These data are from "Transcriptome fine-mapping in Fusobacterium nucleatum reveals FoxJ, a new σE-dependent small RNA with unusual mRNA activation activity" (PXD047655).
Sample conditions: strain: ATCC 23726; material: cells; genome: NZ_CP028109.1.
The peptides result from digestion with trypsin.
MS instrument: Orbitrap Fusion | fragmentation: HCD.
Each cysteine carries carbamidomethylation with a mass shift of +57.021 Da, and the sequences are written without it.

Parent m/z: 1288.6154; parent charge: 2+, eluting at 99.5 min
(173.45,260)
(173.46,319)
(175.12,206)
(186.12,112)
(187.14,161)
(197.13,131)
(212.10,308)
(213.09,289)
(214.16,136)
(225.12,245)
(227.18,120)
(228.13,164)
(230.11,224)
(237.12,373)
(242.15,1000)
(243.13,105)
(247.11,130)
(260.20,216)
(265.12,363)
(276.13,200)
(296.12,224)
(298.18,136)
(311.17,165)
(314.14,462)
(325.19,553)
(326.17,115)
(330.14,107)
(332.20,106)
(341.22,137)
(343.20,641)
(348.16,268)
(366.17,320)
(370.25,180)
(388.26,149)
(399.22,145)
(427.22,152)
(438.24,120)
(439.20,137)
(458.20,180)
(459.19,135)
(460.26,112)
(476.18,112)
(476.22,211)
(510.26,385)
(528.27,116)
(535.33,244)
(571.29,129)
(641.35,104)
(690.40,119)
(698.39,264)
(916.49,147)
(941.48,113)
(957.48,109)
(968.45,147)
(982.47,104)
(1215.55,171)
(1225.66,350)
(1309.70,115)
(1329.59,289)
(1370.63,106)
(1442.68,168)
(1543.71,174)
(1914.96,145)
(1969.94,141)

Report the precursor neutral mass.
By the relation M = (m/z − 1.00728) × 2, M is 2575.216 Da.

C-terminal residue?
It is lysine (K).

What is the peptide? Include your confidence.
IQTYTPDTLTLNCNNEYFQIK (very likely, 90%)

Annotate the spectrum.
a2 (214.16) | b2-NH3 (225.12) | b2 (242.15) | y2 (260.20) | int TPD-H2O (296.12) | int TPD (314.14) | b3-H2O (325.19) | b3-NH3 (326.17) | b3 (343.20) | int TYT-H2O (348.16) | int TYT (366.17) | y3-H2O (370.25) | y3 (388.26) | int PDTL (427.22) | int YFQ (439.20) | int PDTLT (528.27) | y4 (535.33) | int PDTLTL (641.35) | y5 (698.39) | y7 (941.48) | y9 (1215.55) | y10 (1329.59) | y11 (1442.68) | y12 (1543.71) | y16 (1969.94)

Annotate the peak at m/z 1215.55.
mz=1215.55; ion=y9; description=the last 9 residues (CNNEYFQIK), charge 1+

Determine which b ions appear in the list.
b2 and b3.

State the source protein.
Pseudaminic acid synthase (pseI, D5RFF8), residues 205 to 225.